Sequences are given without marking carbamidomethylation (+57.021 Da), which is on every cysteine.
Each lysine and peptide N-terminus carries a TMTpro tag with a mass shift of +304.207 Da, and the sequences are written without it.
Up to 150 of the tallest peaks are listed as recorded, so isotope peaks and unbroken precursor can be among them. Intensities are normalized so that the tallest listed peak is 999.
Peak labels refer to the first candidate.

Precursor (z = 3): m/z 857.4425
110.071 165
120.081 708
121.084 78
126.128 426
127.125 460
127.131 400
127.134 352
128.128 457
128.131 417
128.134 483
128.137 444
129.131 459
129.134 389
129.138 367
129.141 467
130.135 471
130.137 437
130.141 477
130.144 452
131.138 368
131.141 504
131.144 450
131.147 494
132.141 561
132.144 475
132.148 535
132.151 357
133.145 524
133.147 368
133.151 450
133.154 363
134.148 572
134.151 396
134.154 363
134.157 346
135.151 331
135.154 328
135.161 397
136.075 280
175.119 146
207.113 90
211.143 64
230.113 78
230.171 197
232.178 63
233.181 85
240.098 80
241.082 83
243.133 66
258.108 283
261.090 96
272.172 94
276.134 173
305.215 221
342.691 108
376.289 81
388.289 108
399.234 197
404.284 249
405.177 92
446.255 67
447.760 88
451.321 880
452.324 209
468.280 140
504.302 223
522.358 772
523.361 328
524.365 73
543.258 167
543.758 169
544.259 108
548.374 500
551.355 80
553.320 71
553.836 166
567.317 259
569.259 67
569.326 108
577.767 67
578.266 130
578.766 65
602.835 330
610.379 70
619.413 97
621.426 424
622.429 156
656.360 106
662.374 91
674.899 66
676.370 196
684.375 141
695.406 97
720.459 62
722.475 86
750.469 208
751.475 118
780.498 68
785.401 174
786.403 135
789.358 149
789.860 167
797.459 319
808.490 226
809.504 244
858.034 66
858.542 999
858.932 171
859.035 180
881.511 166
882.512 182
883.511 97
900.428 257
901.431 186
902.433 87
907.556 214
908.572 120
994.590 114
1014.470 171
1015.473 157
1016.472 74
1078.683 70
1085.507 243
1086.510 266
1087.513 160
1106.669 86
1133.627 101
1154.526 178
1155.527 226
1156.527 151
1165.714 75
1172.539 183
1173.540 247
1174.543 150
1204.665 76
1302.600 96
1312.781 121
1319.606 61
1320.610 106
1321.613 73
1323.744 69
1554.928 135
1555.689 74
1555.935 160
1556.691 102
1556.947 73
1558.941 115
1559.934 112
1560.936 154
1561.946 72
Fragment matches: 451.321 [y1 +K]; 522.358 [y2 +A]; 621.426 [y3 +V]; 750.469 [y4 +E]; 881.511 [y5 +M]; 994.590 [y6 +I]; 468.280 [b1 +Y]; 569.326 [b2 +T]; 656.360 [b3 +S]; 785.401 [b4 +E]; 900.428 [b5 +D]; 1014.470 [b6 +N]; 1085.507 [b7 +A]; 1172.539 [b8 +S]; 1319.606 [b9 +F]; 553.320 [y7-H2O^2+]; 1154.526 [b8-H2O]; 405.177 [internal FQE]; 120.081 [immonium F]; 136.075 [immonium Y]; 305.215 [whole tag]; 126.128 [reporter ion]; 127.125 [reporter ion]; 127.131 [reporter ion]; 127.134 [reporter ion]; 128.128 [reporter ion]; 128.131 [reporter ion]; 128.134 [reporter ion]; 128.137 [reporter ion]; 129.131 [reporter ion]; 129.134 [reporter ion]; 129.138 [reporter ion]; 129.141 [reporter ion]; 130.135 [reporter ion]; 130.137 [reporter ion]; 130.141 [reporter ion]; 130.144 [reporter ion]; 131.138 [reporter ion]; 131.141 [reporter ion]; 131.144 [reporter ion]; 131.147 [reporter ion]; 132.141 [reporter ion]; 132.144 [reporter ion]; 132.148 [reporter ion]; 132.151 [reporter ion]; 133.145 [reporter ion]; 133.147 [reporter ion]; 133.151 [reporter ion]; 133.154 [reporter ion]; 134.148 [reporter ion]; 134.151 [reporter ion]; 134.154 [reporter ion]; 134.157 [reporter ion]; 135.151 [reporter ion]; 135.154 [reporter ion]; 135.161 [reporter ion]; 121.084 [immonium F isotope]; 452.324 [y1 isotope]; 523.361 [y2 isotope]; 524.365 [y2 2nd isotope]; 622.429 [y3 isotope]; 751.475 [y4 isotope]; 786.403 [b4 isotope]; 882.512 [y5 isotope]; 883.511 [y5 2nd isotope]; 901.431 [b5 isotope]; 902.433 [b5 2nd isotope]; 1015.473 [b6 isotope]; 1016.472 [b6 2nd isotope]; 1086.510 [b7 isotope]; 1087.513 [b7 2nd isotope]; 1155.527 [b8-H2O isotope]; 1156.527 [b8-H2O 2nd isotope]; 1173.540 [b8 isotope]; 1174.543 [b8 2nd isotope]
Assignment: YTSEDNASFQEIMEVAK (90%)
Formula: C100[13C]14H178N22[15N]4O38S; Calculated monoisotopic mass: 2569.2867 Da; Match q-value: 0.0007; Species: Homo sapiens; Order taken from the database: Q10-E11

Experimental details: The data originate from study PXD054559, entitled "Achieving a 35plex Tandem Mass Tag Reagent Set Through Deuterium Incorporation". Taxonomy: Homo sapiens. The sample: material: cells. Proteins were subjected to digestion with trypsin. The method of fragmentation was HCD.